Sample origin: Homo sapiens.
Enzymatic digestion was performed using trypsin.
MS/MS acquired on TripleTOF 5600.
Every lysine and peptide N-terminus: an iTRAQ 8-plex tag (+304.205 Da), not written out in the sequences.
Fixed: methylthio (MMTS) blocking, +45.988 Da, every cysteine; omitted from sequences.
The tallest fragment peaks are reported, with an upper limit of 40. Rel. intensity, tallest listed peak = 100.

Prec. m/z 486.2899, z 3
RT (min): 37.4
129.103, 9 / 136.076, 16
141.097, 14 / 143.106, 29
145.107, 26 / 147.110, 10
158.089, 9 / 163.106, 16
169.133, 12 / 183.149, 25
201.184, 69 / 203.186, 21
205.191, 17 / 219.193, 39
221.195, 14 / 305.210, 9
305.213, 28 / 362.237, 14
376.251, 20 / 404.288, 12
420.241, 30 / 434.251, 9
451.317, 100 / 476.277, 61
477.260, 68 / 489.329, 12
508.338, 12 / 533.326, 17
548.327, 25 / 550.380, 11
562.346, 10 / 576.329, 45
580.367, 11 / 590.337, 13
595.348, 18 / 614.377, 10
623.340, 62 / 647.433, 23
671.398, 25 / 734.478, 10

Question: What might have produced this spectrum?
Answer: DGVPIGYK
ID confidence: very high

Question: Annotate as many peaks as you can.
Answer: {"451.317": "y1", "614.377": "y2", "671.398": "y3", "420.241": "b1", "477.260": "b2", "576.329": "b3", "548.327": "a3", "136.076": "imm Y", "305.210": "tag ion"}

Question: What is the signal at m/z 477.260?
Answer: It is b2 at m/z 477.260: the first 2 residues (DG), charge 1+.

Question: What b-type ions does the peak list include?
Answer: b1, b2 and b3.

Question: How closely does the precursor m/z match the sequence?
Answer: The error is -4.7 ppm relative to the theoretical m/z of 486.2922.